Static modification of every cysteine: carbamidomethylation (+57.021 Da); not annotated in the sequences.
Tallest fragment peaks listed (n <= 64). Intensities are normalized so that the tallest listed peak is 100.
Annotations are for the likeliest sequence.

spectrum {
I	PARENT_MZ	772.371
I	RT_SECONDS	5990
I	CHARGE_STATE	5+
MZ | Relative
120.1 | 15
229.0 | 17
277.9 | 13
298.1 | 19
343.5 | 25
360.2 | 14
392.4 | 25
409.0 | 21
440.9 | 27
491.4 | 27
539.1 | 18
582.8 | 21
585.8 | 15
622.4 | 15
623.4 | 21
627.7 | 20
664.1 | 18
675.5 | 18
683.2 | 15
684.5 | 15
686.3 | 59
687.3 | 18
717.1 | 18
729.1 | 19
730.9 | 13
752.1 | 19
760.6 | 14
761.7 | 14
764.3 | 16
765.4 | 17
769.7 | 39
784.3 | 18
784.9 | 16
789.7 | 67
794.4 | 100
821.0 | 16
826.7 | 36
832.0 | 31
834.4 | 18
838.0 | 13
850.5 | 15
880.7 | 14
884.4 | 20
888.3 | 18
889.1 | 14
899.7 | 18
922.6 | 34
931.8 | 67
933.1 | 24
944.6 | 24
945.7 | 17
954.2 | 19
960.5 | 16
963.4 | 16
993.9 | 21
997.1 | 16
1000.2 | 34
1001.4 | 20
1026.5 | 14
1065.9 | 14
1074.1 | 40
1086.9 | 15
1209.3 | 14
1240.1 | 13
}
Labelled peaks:
  684.5 y12++
  931.8 y16++
  1000.2 y17++
  826.7 y21+++
  922.6 y24+++
  686.3 b6
  392.4 b7++
  491.4 b9++
  765.4 b7-H2O
  963.4 b9-H2O
  440.9 b8++ or y8++
  120.1 immonium F
  687.3 b6 isotope
First choice: VM[Oxidation]RPGEPPTLDTAEAMFHSLFFDSERYDLSAVGR
P(correct): 0.90
PTMs: oxidation on M2
Molecular formula: C170H257N45O54S2
Backbone bonds with an ion: 8 of 33
From protein: DNA-directed RNA polymerase subunit beta (rpoB, A9W8N8)
Residues the ladder does not order: V1-E6, P8-T9, D11-A13, E14-F17, S19-F22, D23-R34

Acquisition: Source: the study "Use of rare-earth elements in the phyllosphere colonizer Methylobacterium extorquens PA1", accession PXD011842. Species: Methylorubrum extorquens PA1. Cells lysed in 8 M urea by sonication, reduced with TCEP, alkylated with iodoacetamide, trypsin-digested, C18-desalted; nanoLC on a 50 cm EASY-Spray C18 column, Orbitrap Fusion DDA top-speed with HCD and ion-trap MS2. Sample details: strain: PA1; material: bacterial cells. The protein sample was treated with trypsin for digestion. Acquisition details: instrument Orbitrap Fusion, fragmentation HCD. Expect fragment mass errors of up to 0.5 m/z.